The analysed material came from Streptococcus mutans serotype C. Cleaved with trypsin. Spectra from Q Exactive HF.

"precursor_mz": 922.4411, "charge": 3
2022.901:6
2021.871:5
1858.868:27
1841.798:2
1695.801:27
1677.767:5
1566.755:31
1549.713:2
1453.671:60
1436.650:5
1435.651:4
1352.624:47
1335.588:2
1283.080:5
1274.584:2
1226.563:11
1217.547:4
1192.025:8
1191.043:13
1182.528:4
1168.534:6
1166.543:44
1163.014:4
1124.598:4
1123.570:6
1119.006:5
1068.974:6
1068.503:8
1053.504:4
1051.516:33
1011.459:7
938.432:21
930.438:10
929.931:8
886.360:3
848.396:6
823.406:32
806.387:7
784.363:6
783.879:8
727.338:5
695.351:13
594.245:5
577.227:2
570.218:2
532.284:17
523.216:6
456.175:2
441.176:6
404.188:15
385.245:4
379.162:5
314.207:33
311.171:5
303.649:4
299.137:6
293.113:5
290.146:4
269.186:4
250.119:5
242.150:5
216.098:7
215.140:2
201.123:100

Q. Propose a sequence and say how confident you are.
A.
* TVLAGSTNYYELTWDLDQYKNDR | 99%

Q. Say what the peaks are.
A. 290.146 [y_2] | 404.188 [y_3] | 532.284 [y_4] | 695.351 [y_5] | 823.406 [y_6] | 938.432 [y_7] | 1051.516 [y_8] | 1166.543 [y_9] | 1352.624 [y_10] | 1453.671 [y_11] | 727.338 [y_11++] | 1566.755 [y_12] | 783.879 [y_12++] | 1695.801 [y_13] | 848.396 [y_13++] | 1858.868 [y_14] | 929.931 [y_14++] | 1011.459 [y_15++] | 1119.006 [y_17++] | 1191.043 [y_19++] | 1226.563 [y_20++] | 201.123 [b_2] | 314.207 [b_3] | 385.245 [b_4] | 806.387 [y_6-NH3] | 1335.588 [y_10-NH3] | 1435.651 [y_11-H2O] | 1436.650 [y_11-NH3] | 1549.713 [y_12-NH3] | 1217.547 [y_20-H2O++] | 1274.584 [y_21-NH3++] | 1182.528 [b_11-NH3] | 215.140 [int LT] | 216.098 [int TN] | 242.150 [int LAG] | 293.113 [int YE] | 379.162 [int TNY] | 441.176 [int NYY] | 456.175 [int YYE] | 570.218 [int NYYE] | 930.438 [y_14++ M+1]

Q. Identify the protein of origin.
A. Major cell-surface adhesin PAc (pac, P11657), residues 1174 to 1196 (other genes whose proteins hold it: 13).

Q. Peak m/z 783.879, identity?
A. m/z 783.879 is due to y_12++, that is, the last 12 residues (LTWDLDQYKNDR), charge 2+.

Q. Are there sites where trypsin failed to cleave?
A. Total missed: 1 (after K20).